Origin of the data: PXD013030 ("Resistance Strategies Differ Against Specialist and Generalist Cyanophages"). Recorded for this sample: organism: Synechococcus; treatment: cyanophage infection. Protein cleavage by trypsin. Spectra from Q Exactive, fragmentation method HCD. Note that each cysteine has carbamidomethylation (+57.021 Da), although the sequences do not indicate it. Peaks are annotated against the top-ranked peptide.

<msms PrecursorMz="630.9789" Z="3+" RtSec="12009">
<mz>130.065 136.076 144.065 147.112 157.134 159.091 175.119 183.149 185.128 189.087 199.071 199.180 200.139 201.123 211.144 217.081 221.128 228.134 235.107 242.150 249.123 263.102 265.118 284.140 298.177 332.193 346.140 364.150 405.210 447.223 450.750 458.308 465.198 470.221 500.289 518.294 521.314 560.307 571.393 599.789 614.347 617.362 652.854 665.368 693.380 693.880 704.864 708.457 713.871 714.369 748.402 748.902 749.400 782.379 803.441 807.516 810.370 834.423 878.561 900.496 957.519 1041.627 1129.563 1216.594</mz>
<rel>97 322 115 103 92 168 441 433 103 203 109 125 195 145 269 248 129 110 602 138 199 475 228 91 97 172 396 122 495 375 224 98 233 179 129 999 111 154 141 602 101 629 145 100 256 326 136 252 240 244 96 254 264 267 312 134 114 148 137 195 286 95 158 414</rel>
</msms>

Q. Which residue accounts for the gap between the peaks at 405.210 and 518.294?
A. Between the peaks lies a gap of 113.084, matching leucine or isoleucine (L/I), for which the residue mass is 113.084.

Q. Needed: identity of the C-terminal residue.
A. That is arginine (R).

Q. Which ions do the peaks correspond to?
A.
y1 175.119
y3 405.210
y4 518.294
y5 617.362
y6 803.441
y7 900.496
y7 2+ 450.750
y8 957.519
y10 1129.563
y11 1216.594
y13 2+ 713.871
b2 217.081
b3 364.150
b4 465.198
y4-H2O 500.289
y11-H2O 2+ 599.789
y13-H2O 2+ 704.864
b2-H2O 199.071
b3-H2O 346.140
a2 189.087
internal-PL-CO 183.149
internal-LS 201.123
internal-PL 211.144
internal-TF-CO 221.128
internal-TF 249.123
internal-PW 284.140
internal-PLS 298.177
internal-TFTP 447.223
imm W 159.091
y13 2+ 13C 714.369

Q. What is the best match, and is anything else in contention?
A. DTFTPLSGDGPWVLTER
Confidence: very high

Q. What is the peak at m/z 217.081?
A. The annotation at m/z 217.081 is b2, which stands for the first 2 residues (DT), charge 1+.

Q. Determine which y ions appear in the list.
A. y1, y3, y4, y5, y6, y7, y8, y10, y11 and y13.